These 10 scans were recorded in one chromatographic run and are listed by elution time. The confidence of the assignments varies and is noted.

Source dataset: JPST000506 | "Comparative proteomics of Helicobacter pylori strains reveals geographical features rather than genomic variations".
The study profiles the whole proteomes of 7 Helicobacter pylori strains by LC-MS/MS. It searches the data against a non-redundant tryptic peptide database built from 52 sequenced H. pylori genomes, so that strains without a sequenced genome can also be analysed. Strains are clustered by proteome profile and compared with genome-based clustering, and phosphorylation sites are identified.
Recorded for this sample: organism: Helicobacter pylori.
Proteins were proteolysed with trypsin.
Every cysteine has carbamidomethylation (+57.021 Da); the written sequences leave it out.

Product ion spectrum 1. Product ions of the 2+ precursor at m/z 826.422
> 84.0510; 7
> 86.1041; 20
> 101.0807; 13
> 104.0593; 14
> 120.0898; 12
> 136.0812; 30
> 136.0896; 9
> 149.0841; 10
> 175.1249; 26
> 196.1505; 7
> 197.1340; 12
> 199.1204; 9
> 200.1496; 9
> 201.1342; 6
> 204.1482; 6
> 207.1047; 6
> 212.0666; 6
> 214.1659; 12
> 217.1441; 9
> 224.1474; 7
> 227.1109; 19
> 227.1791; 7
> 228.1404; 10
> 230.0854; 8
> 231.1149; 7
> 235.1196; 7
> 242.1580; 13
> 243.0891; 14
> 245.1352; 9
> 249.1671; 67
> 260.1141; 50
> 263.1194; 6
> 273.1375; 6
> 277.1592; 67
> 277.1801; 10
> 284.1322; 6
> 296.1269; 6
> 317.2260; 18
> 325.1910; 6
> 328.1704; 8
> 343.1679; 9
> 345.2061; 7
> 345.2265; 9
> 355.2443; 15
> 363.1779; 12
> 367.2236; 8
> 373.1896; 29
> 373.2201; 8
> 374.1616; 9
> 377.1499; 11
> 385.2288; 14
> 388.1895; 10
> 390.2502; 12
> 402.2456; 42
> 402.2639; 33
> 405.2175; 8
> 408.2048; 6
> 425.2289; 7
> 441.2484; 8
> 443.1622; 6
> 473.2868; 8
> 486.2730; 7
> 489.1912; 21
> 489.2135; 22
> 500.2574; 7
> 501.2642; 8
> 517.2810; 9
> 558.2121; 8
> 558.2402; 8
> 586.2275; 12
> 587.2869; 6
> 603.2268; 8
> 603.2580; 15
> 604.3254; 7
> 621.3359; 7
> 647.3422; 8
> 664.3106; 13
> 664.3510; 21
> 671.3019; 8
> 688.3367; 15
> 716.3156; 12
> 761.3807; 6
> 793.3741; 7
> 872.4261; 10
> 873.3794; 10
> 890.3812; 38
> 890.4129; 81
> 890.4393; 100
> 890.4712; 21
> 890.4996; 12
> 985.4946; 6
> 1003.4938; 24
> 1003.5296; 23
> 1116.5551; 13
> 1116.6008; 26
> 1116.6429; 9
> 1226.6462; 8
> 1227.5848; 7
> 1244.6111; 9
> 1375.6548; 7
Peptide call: YLMQLIPEFDNIR
Posterior probability: 99%
Alternative assignments: nothing close
Monoisotopic mass: 1650.8440 Da
Protein match: 2,3,4,5-tetrahydropyridine-2,6-dicarboxylate N-succinyltransferase (dapD, O25343)
Organism: Helicobacter pylori
Precursor neutral mass: 1650.829 Da
Identified fragments:
y1 175.1249
y3 402.2456
y4 517.2810
y5 664.3510
y6 793.3741
y7 890.4393
y8 1003.5296
y9 1116.6008
y11 1375.6548
y11^2 688.3367
b2 277.1592
b3 408.2048
y3-17 385.2288
y4-17 500.2574
y5-17 647.3422
y6-18^2 388.1895
y7-18 872.4261
y7-17 873.3794
y8-18 985.4946
y10-18 1226.6462
a1 136.0812
a2 249.1671
internal DNI 343.1679
internal LMQ 373.1896
internal FDN 377.1499
internal LMQL 486.2730

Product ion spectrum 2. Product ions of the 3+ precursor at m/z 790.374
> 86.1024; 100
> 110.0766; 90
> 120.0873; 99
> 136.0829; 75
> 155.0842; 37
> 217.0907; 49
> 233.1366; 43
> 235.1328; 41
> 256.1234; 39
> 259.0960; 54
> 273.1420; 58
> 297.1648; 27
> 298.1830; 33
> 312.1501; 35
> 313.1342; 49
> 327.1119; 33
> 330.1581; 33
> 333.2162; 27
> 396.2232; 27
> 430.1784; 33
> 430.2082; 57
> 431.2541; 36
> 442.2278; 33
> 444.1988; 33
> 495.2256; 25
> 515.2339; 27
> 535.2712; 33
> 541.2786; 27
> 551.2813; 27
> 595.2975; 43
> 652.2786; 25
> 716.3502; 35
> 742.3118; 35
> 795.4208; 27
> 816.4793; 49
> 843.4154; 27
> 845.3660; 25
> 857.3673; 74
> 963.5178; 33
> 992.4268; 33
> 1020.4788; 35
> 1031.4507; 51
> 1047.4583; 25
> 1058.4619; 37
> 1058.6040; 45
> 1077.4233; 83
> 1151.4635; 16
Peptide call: HYFFFDYGFSEIGLANQSVK
Posterior probability: 90%
Alternative assignments: nothing close
Monoisotopic mass: 2368.1164 Da
Precursor neutral mass: 2368.100 Da
Identified fragments:
y3 333.2162
y8 816.4793
y10 1058.6040
b5 742.3118
b6 857.3673
b8 1077.4233
b3-18 430.1784
a2 273.1420

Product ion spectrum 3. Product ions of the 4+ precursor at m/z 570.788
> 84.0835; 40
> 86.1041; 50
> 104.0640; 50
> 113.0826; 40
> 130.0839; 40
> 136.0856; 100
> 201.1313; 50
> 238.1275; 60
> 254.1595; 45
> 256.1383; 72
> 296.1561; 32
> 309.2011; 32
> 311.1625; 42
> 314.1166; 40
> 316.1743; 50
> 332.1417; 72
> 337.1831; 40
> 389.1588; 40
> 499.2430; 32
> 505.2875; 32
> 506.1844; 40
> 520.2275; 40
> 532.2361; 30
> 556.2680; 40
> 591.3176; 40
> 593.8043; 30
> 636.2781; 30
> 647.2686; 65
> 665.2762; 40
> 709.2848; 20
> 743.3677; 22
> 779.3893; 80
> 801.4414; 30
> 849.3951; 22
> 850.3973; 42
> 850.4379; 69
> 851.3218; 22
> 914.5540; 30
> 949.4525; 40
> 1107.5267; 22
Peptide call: LSEDGYLAAGVPGTVAGMEAMLK
Posterior probability: 90%
Alternative assignments: nothing close
Monoisotopic mass: 2279.1178 Da
Precursor neutral mass: 2279.123 Da
Identified fragments:
y5 591.3176
y5^2 296.1561
y7 779.3893
y8 850.3973
y9 949.4525
y11 1107.5267
b2 201.1313
b6 665.2762
b8 849.3951
y1-17 130.0839
y12-18^2 593.8043
y16-17^2 743.3677
b6-18 647.2686

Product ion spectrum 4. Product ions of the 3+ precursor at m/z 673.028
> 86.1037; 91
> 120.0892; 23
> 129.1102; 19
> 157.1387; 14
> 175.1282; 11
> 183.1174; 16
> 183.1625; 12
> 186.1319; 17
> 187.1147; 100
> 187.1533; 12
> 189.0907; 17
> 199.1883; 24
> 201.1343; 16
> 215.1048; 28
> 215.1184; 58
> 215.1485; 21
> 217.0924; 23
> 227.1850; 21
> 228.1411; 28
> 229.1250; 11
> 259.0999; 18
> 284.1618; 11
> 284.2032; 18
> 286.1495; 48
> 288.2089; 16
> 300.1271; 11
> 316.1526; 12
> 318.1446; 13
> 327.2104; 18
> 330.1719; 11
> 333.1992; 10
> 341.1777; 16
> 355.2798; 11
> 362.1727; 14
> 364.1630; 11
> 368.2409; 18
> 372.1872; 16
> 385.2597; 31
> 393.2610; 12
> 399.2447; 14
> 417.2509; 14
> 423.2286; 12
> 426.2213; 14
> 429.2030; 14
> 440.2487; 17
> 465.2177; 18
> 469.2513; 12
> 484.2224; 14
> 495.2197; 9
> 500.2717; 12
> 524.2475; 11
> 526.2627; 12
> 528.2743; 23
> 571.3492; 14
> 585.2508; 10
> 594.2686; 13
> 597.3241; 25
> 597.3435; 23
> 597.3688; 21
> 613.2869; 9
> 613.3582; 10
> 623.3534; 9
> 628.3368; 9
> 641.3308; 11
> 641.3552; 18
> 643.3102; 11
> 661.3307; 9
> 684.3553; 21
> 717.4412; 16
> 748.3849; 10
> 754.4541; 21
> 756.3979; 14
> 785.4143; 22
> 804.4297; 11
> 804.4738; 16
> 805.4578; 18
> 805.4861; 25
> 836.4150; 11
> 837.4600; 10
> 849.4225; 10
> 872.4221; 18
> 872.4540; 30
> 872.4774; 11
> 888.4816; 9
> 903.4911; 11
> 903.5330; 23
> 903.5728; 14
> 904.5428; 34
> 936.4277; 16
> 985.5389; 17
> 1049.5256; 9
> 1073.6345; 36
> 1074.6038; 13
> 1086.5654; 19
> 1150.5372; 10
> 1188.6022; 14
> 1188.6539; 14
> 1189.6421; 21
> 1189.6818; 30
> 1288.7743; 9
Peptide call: ILGVEEIITLSTSPM[Oxidation]ELR
Posterior probability: 90%
Alternative assignments: nothing close
Monoisotopic mass: 2016.0813 Da
Protein match: Urease accessory protein UreF (ureF, A0A6F8EFB2)
Organism: Helicobacter pylori
Precursor neutral mass: 2016.062 Da
Identified fragments:
y2 288.2089
y3 417.2509
y5 661.3307
y6 748.3849
y7 849.4225
y8 936.4277
y9 1049.5256
y10 1150.5372
b2 227.1850
b3 284.2032
b6 641.3552
b7 754.4541
y3-18 399.2447
y5-64 597.3435
y5-18 643.3102
y7-64 785.4143
y8-64 872.4540
y9-64 985.5389
b6-18 623.3534
a2 199.1883
a6 613.3582

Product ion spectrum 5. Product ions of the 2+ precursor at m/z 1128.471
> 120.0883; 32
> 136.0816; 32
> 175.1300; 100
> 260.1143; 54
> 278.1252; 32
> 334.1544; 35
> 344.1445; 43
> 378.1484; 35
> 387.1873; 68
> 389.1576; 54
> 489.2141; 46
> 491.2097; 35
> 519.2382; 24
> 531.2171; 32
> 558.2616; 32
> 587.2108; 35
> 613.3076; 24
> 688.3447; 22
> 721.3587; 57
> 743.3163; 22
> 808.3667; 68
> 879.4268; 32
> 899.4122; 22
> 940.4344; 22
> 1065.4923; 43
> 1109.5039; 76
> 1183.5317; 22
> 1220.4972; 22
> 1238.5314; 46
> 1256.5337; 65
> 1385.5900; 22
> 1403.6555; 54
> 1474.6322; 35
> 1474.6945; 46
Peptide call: MEENYDAFFTEASGFLNDR
Posterior probability: 90%
Alternative assignments: nothing close
Monoisotopic mass: 2254.9477 Da
Protein match: D-lactate dehydrogenase (cytochrome) (BIZ48_05950, A0A1Q9J8F6)
Organism: Helicobacter pylori
Precursor neutral mass: 2254.927 Da
Identified fragments:
y6 721.3587
y8 879.4268
y10 1109.5039
y12 1403.6555
y13 1474.6945

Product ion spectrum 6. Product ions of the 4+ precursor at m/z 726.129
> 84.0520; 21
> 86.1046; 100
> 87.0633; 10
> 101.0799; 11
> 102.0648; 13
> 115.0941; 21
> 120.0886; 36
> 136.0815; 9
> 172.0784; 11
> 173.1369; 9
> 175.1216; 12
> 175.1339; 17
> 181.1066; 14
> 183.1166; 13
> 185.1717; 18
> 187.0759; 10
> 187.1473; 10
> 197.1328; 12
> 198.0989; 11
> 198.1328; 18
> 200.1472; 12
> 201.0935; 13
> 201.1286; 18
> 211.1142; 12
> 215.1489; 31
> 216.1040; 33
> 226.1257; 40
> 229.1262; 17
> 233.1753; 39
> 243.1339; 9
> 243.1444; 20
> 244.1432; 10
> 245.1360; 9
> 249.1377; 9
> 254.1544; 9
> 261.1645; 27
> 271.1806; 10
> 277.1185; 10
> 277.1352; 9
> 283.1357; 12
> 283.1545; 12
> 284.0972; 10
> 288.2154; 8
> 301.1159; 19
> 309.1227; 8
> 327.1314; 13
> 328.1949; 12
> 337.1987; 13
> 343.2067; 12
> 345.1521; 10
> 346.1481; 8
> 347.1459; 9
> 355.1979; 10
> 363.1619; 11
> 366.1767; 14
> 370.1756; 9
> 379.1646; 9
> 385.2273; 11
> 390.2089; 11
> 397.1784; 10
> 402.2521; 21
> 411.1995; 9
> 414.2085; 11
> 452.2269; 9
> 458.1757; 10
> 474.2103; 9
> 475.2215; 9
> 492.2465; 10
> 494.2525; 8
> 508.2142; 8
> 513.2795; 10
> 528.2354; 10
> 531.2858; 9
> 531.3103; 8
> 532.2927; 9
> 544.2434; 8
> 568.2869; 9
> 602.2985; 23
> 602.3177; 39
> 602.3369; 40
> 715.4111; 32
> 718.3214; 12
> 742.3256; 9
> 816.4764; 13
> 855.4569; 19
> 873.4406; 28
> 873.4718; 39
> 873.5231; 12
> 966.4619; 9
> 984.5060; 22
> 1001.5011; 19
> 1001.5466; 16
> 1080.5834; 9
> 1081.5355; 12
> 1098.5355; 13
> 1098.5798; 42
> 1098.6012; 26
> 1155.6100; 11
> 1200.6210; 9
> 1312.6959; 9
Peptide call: IFESQMLNGEIEVVLTPQGTLAENLR
Posterior probability: 90%
Alternative assignments: nothing close
Monoisotopic mass: 2900.4954 Da
Protein match: Succinyl-CoA:3-ketoacid coenzyme A transferase subunit A (scoA, Q9ZLE3)
Organism: Helicobacter pylori
Precursor neutral mass: 2900.487 Da
Identified fragments:
y1 175.1216
y2 288.2154
y3 402.2521
y4 531.2858
y5 602.3177
y6 715.4111
y7 816.4764
y8 873.4718
y9 1001.5466
y10 1098.5798
y12 1312.6959
b2 261.1645
b3 390.2089
y2-17 271.1806
y3-17 385.2273
y4-18 513.2795
y8-18 855.4569
y9-17 984.5060
y10-18 1080.5834
y10-17 1081.5355
b2-18 243.1444
b6-18 718.3214
a2 233.1753
internal NGE 301.1159
internal SQM 347.1459

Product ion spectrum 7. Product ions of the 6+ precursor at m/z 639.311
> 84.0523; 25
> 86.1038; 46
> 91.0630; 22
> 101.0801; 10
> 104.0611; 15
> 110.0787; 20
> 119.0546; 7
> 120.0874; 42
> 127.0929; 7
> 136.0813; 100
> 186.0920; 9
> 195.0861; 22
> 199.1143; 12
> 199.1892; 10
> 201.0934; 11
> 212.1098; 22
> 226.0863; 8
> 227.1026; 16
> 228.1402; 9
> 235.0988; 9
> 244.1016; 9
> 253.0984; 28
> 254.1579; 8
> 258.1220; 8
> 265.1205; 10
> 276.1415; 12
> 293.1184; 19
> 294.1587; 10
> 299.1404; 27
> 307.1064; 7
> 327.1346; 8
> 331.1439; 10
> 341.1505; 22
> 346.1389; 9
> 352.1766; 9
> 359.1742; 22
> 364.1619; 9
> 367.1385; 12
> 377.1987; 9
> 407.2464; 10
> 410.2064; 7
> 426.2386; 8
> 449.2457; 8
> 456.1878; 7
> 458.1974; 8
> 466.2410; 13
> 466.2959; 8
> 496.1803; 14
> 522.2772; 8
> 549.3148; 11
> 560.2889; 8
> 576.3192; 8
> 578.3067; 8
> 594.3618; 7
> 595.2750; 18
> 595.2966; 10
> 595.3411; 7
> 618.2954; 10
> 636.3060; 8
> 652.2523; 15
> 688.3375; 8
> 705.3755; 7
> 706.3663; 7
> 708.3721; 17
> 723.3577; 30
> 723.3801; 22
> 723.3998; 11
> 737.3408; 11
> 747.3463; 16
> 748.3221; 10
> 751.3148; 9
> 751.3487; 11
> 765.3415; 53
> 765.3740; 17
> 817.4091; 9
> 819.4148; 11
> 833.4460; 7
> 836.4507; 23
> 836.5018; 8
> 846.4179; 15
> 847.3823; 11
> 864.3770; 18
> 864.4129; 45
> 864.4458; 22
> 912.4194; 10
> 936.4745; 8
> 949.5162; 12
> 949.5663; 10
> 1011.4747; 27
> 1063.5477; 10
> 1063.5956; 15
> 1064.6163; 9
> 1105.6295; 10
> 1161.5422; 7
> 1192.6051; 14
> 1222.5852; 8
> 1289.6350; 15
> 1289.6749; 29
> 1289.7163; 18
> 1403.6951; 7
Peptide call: IGVHDNEVFQTLYYEAMMTGQNPENLIEQYRK
Posterior probability: 90%
Alternative assignments: nothing close
Monoisotopic mass: 3829.8080 Da
Protein match: Trigger factor (tig, P56420)
Organism: Helicobacter pylori
Precursor neutral mass: 3829.822 Da
Identified fragments:
y5 723.3801
y6 836.4507
y7 949.5663
y8 1063.5956
y9 1192.6051
y10 1289.6749
y11 1403.6951
b4 407.2464
b5 522.2772
b6 636.3060
b7 765.3415
b8 864.4129
b9 1011.4747
y3-17 449.2457
y4-18 576.3192
y5-18 705.3755
y5-17 706.3663
y6-17 819.4148
y6-17^2 410.2064
b6-18 618.2954
b7-18 747.3463
b7-17 748.3221
b8-18 846.4179
b8-17 847.3823
b11-18 1222.5852
internal GVH 294.1587
internal HDN 367.1385
internal HDNE 496.1803
y8 isotope 1064.6163

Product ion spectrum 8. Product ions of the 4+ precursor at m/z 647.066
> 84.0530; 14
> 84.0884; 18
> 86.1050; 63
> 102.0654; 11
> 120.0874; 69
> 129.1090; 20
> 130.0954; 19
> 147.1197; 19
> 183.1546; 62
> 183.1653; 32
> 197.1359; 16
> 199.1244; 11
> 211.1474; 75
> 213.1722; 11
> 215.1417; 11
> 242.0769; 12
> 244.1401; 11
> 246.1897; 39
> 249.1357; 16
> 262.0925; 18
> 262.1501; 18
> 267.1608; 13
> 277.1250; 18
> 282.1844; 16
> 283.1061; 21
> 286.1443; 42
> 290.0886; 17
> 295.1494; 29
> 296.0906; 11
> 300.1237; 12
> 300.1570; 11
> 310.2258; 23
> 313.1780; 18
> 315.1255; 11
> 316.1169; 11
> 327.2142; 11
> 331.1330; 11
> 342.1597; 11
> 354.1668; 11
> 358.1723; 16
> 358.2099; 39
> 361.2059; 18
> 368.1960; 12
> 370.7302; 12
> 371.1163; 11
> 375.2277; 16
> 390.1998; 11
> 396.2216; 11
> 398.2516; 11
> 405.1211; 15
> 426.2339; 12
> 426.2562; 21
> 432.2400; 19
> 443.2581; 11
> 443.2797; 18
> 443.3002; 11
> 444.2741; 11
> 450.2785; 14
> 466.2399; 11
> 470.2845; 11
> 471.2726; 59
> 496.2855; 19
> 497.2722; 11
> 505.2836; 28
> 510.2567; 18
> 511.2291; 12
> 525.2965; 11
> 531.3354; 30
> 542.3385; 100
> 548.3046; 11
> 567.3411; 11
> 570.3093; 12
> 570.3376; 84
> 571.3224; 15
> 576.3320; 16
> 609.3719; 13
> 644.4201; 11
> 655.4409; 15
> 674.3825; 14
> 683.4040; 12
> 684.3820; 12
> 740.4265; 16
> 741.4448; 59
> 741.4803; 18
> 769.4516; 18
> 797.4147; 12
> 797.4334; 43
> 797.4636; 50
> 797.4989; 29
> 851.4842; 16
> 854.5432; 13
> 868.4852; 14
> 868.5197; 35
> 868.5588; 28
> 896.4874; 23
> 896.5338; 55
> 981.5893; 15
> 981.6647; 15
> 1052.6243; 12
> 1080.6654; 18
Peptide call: QGNLDVELEFFQTNFEGEIIDK
Posterior probability: 60%
Alternative assignments: nothing close
Precursor neutral mass: 2584.235 Da
Identified fragments:
y2 262.1501
y3 375.2277
y6 674.3825
b3 300.1237
y3-17 358.2099
y4-18 470.2845
y4-17 471.2726
b3-17 283.1061
b5-17 511.2291

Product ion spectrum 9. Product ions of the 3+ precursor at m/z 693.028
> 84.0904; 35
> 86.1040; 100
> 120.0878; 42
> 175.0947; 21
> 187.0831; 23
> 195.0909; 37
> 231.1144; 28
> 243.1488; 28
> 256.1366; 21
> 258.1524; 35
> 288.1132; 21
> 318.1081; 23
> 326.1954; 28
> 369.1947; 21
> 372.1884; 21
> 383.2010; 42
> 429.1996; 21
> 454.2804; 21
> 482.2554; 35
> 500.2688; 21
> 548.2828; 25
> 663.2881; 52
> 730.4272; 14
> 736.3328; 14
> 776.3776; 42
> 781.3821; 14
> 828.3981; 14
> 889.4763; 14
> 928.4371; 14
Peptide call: ETLGVIEEGLFLLDSDAQK
Posterior probability: 90%
Alternative assignments: nothing close
Monoisotopic mass: 2076.0627 Da
Precursor neutral mass: 2076.062 Da
Identified fragments:
y4^2 231.1144
y5 548.2828
y6 663.2881
y7 776.3776
y8 889.4763
b5 500.2688
b9 928.4371
y2-17 258.1524
b4-18 383.2010
b5-18 482.2554
internal IEEG 429.1996

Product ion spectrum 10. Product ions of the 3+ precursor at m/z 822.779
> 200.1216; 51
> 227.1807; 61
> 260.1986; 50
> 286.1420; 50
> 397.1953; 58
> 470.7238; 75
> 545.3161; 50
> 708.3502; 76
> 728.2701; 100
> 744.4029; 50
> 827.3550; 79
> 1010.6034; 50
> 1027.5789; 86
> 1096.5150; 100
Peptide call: NTHGTGCVLSSLIVGLLAQGLDLK
Posterior probability: 90%
Alternative assignments: nothing close
Monoisotopic mass: 2465.3312 Da
Precursor neutral mass: 2465.315 Da
Identified fragments:
y2 260.1986
y5 545.3161
y7 744.4029
y10 1027.5789
b7 728.2701
b8 827.3550
b9^2 470.7238
y10-17 1010.6034
b11-18 1096.5150
internal GLD 286.1420